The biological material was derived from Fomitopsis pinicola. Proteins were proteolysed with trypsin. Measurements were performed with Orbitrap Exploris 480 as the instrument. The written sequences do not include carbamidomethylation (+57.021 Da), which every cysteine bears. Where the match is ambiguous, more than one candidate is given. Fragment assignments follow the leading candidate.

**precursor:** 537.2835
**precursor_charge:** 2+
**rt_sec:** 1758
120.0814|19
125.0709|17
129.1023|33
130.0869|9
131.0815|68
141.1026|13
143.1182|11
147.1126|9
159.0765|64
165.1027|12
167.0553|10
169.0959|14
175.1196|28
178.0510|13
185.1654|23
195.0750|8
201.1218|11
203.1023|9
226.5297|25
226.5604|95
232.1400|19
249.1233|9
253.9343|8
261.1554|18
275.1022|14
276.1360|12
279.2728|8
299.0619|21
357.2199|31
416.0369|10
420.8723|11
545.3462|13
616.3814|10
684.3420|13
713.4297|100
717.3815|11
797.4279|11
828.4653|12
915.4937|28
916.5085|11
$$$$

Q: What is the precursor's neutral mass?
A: The value is 1072.552 Da, the product of (m/z − 1.00728) and 2.

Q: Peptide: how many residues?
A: It has 11 residues.

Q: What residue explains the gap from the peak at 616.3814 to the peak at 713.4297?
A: The step is 97.0483; proline (P) has residue mass 97.0528 and matches it.

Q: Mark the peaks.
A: 131.0815 = a2, 141.1026 = PA-CO internal, 159.0765 = b2, 169.0959 = PA internal, 175.1196 = y1, 357.2199 = y7^2, 545.3462 = y5, 616.3814 = y6, 713.4297 = y7, 828.4653 = y8, 915.4937 = y9

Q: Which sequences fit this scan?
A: SASDPASLAVR 99%

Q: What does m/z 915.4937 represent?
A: The ion observed at m/z 915.4937 is y9. It represents the last 9 residues (SDPASLAVR), charge 1+.

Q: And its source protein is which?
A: ARM repeat-containing protein (DAEQUDRAFT_809309, A0A165ST88, Daedalea quercina), residues 2393 to 2403 (not unique: other genes encoding it, 1).

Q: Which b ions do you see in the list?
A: b2.